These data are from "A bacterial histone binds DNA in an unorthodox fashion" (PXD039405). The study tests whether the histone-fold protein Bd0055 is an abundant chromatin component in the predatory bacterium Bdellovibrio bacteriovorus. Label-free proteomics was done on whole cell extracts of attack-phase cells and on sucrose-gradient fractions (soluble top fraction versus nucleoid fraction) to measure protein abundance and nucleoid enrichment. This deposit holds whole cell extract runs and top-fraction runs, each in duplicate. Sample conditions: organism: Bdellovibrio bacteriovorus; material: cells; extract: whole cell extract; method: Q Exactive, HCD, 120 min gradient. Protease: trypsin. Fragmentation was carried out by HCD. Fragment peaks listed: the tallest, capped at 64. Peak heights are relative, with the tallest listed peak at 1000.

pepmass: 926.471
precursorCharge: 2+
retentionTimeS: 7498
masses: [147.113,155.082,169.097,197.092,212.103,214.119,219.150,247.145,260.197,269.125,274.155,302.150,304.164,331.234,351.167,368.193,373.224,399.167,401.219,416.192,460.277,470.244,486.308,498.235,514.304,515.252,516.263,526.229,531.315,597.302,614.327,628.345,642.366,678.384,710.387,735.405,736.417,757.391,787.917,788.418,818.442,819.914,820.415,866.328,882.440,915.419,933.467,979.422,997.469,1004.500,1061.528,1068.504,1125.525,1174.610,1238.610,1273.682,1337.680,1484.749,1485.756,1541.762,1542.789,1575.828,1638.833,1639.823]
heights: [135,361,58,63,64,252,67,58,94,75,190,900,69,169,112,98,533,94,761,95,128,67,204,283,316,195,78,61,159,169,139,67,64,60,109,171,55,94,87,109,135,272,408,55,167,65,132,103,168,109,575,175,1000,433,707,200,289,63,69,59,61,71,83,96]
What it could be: {"VNPGFVLGADM(+15.99)GFAEAIK": "99%"}
Modified residues: oxidation on M11
Elemental formula: C84H130N20O25S
Cleavages seen: 16 of 17
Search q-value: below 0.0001
Source protein: Molybdopterin oxidoreductase (B9G79_10835, A0A1Z3N9A3)
Residues: 454-471
Labelled peaks: y1 (147.113), int(PG) (155.082), b2-NH3 (197.092), int(NP) (212.103), b2 (214.119), int(FV-CO) (219.150), int(FV) (247.145), y2 (260.197), int(NPG) (269.125), int(PGF) (302.150), int(GFV) (304.164), y3 (331.234), b4-NH3 (351.167), b4 (368.193), int(PGFV) (401.219), int(NPGF) (416.192), y4 (460.277), b5-NH3 (498.235), int(PGFVL) (514.304), y5 (531.315), b6-NH3 (597.302), b6 (614.327), y6 (678.384), b7-NH3 (710.387), y7 (735.405), y16-CH4SO 2+ (787.917), y16-CH4SO 2+ 13C (788.418), y8-CH4SO (818.442), y16 2+ (819.914), y16 2+ 13C (820.415), y8 (882.440), y9-CH4SO (933.467), y9 (997.469), y10-CH4SO (1004.500), y11-CH4SO (1061.528), y10 (1068.504), y11 (1125.525), y12-CH4SO (1174.610), y12 (1238.610), y13-CH4SO (1273.682), y13 (1337.680), y14 (1484.749), y14 13C (1485.756), y15 (1541.762), y16 (1638.833), y16 13C (1639.823)